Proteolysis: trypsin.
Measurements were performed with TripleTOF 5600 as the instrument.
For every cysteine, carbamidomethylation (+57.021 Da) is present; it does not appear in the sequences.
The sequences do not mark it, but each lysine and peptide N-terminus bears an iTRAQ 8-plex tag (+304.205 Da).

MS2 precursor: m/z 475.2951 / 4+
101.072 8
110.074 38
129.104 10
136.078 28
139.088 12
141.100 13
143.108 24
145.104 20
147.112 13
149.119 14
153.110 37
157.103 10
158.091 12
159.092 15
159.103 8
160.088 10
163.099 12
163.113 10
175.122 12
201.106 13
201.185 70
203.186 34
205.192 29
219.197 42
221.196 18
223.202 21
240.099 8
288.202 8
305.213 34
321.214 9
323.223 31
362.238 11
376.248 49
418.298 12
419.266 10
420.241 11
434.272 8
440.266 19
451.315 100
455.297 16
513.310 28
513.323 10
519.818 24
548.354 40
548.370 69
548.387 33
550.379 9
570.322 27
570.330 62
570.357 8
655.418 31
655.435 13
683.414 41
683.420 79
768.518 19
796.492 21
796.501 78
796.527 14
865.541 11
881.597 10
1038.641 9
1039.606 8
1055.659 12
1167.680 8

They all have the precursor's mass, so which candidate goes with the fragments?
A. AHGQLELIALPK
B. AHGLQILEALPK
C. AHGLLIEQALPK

AHGLLIEQALPK, choice C. How many b and y ions match? 5 for A, 6 for B and 10 for C.

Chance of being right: 0.99
Matched peaks: 101.072 = imm Q, 110.074 = imm H, 305.213 = intact tag, 376.248 = b_1+, 451.315 = y_1+, 455.297 = b_6++, 513.310 = b_2+, 519.818 = b_7++, 548.370 = y_2+, 570.330 = b_3+, 655.418 = a_4+, 683.414 = b_4+, 796.501 = b_5+, 1038.641 = b_7+